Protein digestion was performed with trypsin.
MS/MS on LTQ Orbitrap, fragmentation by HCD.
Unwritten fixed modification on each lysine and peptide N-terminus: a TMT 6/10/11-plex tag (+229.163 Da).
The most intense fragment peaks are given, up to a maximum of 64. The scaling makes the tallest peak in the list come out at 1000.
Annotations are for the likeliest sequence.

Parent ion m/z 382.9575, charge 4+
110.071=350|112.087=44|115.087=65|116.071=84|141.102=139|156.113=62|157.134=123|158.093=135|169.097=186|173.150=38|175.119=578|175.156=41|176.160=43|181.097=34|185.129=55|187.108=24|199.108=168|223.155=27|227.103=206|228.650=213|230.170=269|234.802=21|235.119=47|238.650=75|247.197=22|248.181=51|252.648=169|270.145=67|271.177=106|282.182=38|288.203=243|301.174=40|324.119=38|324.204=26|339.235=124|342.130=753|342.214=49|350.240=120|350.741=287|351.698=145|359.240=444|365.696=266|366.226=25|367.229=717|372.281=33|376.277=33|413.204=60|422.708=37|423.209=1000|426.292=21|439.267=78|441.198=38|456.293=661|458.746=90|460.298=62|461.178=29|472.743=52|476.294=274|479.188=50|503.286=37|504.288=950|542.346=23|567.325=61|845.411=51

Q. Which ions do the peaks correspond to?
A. 175.12 [y1]; 288.20 [y2]; 359.24 [y3]; 456.29 [y4]; 228.65 [y4^2]; 367.23 [b1]; 504.29 [b2]; 252.65 [b2^2]; 301.17 [b3^2]; 365.70 [b4^2]; 845.41 [b5]; 423.21 [b5^2]; 472.74 [b6^2]; 158.09 [y1-NH3]; 271.18 [y2-NH3]; 342.21 [y3-NH3]; 439.27 [y4-NH3]; 567.33 [y5-H2O]; 339.24 [a1]; 476.29 [a2]; 141.10 [int PA-CO]; 157.13 [int AL-CO]; 169.10 [int PA]; 185.13 [int AL]; 199.11 [int PE-CO]; 227.10 [int PE]; 235.12 [int HP]; 282.18 [int PAL]; 324.12 [int PED-H2O]; 342.13 [int PED]; 441.20 [int PEDV]; 479.19 [int HPED]; 110.07 [immonium H]; 112.09 [immonium R-NH3]; 230.17 [tag ion]

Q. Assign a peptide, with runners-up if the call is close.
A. HHPEDVEPALR (99%)

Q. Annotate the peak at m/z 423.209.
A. The ion b5^2 accounts for m/z 423.209: the first 5 residues (HHPED), charge 2+.

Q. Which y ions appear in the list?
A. y1, y2, y3 and y4.